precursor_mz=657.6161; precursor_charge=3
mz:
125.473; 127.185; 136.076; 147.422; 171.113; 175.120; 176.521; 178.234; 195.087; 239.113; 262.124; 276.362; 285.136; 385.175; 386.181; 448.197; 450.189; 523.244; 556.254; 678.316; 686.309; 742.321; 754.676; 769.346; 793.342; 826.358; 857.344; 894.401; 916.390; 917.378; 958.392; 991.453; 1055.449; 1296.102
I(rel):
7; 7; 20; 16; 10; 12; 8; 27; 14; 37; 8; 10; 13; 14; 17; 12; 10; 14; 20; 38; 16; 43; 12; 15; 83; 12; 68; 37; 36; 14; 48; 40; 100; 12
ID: THFHYTEPTDGEM(ox)SFR [firm, 99%]
Mods: oxidation on M13; Monoisotopic mass: 1969.8265 Da; Precursor error: -0.0 ppm; Explained intensity: 77%; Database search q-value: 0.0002; Observed mass: 1969.826 Da; Residues whose order the peaks leave open: T1-H2, T6-E7, G11-E12, M13-F15
Peak annotations: imm Y 136.08, y1 175.12, b2 239.11, b4++ 262.12, internal-HF 285.14, b6-H2O++ 385.18, b3 386.18, internal-FHY 448.20, b4 523.24, y4 556.25, y6-CH4SO 678.32, b5 686.31, y6 742.32, b6-H2O 769.35, y13++ 793.34, y7 857.34, b7 916.39, y8 958.39, y9-CH4SO 991.45, y9 1055.45

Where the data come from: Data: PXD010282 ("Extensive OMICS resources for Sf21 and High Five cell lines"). Species listed for the study: Spodoptera frugiperda and Trichoplusia ni. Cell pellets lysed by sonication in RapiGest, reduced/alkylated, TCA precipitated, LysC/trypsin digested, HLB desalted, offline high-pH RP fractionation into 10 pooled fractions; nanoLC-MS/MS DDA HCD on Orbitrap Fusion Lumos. Conditions of this sample: strain: High Five; material: cells; extract: tryptic peptides, high pH reversed-phase prefractionated; method: MaxQuant Andromeda peak list, HCD FTMS. Peptides were generated by digestion with trypsin. Fragment m/z values are singly charged equivalents where a charge could be assigned, and as recorded otherwise.